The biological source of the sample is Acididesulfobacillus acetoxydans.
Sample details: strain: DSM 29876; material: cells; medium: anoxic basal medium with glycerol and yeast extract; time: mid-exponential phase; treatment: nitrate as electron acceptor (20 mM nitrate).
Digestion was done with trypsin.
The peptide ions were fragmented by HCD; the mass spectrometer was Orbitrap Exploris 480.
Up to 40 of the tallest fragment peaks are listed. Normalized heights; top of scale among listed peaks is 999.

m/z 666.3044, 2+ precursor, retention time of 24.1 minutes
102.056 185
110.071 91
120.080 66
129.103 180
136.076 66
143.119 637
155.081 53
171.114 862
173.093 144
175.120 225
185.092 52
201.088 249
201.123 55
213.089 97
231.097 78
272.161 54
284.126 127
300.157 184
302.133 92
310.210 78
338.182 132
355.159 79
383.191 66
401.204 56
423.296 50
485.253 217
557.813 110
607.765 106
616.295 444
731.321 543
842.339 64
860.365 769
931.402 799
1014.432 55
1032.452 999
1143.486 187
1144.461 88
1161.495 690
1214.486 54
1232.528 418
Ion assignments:
m/z 102.056: immonium E
m/z 120.080: immonium F
m/z 136.076: immonium Y
m/z 143.119: a2
m/z 155.081: TA-H2O internal
m/z 171.114: b2
m/z 173.093: TA internal
m/z 175.120: y1
m/z 201.088: AE internal
m/z 213.089: ET-H2O internal
m/z 231.097: ET internal
m/z 272.161: a3
m/z 300.157: b3
m/z 338.182: y2
m/z 383.191: b4-H2O
m/z 401.204: b4
m/z 485.253: y3
m/z 607.765: y10-H2O^2+
m/z 616.295: y4
m/z 731.321: y5
m/z 860.365: y6
m/z 931.402: y7
m/z 1014.432: y8-H2O
m/z 1032.452: y8
m/z 1143.486: y9-H2O
m/z 1144.461: y9-NH3
m/z 1161.495: y9
m/z 1232.528: y10
Possible identities:
- VAETAEDMFYR (0.99)
Monoisotopic mass: 1330.5864 Da
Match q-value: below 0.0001
Protein: Ribonucleoside-diphosphate reductase (DEACI_0682, A0A8S0VVS0)